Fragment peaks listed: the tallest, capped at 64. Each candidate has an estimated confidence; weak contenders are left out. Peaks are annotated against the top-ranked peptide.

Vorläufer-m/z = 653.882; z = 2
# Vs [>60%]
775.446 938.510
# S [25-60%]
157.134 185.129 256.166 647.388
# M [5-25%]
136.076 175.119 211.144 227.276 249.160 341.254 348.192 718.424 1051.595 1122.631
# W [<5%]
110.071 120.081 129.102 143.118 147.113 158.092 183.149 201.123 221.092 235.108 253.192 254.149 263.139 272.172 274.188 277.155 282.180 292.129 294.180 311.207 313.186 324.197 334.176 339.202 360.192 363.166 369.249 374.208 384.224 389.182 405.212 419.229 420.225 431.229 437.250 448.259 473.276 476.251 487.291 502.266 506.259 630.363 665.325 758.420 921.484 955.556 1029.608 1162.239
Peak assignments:
mz,ion
136.08,imm(Y)
157.13,a2+
158.09,y1-NH3+
175.12,y1+
183.15,internal PI-CO
185.13,b2+
211.14,internal PI
221.09,internal YG
249.16,internal IY-CO
256.17,b3+
263.14,internal YV
274.19,y2+
277.16,internal IY
282.18,internal API
292.13,internal YGA
334.18,internal IYG
339.20,internal GAPI
341.25,a4+
348.19,internal AIY
369.25,b4+
374.21,internal PIY
389.18,internal YGAP
405.21,internal AIYG
420.23,y3-NH3+
437.25,y3+
473.28,internal PIYV
630.36,y5-NH3+
647.39,y5+
718.42,y6+
758.42,y7-NH3+
775.45,y7+
921.48,y8-NH3+
938.51,y8+
1051.60,y9+
1122.63,y10+
Proposed peptide: ALAIYGAPIYVR - firm
Monoisotopic mass: 1305.7445 Da
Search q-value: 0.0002
Order not fixed by the main ion series: A1-L2, P8-I9

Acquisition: Protease: trypsin. Fragmentation method: HCD.